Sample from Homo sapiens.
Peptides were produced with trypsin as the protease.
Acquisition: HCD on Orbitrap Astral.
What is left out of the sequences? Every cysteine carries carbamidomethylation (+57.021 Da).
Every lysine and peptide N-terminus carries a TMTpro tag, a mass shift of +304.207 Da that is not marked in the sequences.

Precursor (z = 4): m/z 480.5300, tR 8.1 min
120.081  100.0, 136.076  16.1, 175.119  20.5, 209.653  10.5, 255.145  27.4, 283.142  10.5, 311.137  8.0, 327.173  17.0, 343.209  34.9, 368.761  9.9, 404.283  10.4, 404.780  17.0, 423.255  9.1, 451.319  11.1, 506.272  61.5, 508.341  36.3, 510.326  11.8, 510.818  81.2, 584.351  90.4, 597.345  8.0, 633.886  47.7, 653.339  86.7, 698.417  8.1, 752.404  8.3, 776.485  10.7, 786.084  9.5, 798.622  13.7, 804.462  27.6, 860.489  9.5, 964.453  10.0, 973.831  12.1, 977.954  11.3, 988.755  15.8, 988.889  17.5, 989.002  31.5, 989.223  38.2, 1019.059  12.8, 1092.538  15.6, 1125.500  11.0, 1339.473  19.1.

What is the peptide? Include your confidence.
* KAPDFVFYAPR (99%)

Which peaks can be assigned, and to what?
ion	m/z
y1	175.119
y3	343.209
y4	506.272
y5	653.339
y5^2	327.173
y6	752.404
b2^2	404.780
b4^2	510.818
b5^2	584.351
b6^2	633.886
y2-17	255.145
b7-18^2	698.417
FY-28 internal	283.142
FY internal	311.137
Imm-F	120.081
Imm-Y	136.076